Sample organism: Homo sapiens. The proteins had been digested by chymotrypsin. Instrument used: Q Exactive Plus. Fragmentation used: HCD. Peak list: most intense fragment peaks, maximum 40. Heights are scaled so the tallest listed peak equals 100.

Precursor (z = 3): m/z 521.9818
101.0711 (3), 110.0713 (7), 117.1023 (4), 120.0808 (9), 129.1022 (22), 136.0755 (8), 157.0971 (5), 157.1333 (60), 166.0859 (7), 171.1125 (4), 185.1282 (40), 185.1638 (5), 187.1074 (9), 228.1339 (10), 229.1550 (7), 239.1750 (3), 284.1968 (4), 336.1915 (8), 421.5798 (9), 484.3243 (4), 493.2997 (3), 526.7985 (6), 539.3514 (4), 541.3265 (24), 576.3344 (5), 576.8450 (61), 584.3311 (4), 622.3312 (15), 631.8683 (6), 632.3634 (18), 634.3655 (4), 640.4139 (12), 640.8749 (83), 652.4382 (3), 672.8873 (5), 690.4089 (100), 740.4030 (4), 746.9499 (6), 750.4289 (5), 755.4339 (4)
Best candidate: ALVQAGIRDGVVRPL, 0.99
PTMs: none
Molecular formula: C69H122N22O19
Intensity explained: 79%
Bonds covered: 9 of 14
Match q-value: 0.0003
From protein: Fatty acid synthase (FASN, P49327)
Order not shown by the fragments: G6-R8, G10-V11, V12-R13, P14-L15
Peaks accounted for:
690.4089	y13++
640.8749	y12++
576.8450	y11++
157.1333	a2
185.1282	b2
541.3265	y10++
129.1022	internal GV-CO
632.3634	y12-NH3++
640.4139	y6
228.1339	internal VQ
229.1550	y2
631.8683	y12-H2O++
746.9499	y14++
157.0971	internal GV
171.1125	internal GI
284.1968	b3
755.4339	y7
484.3243	y4
101.0711	Imm-Q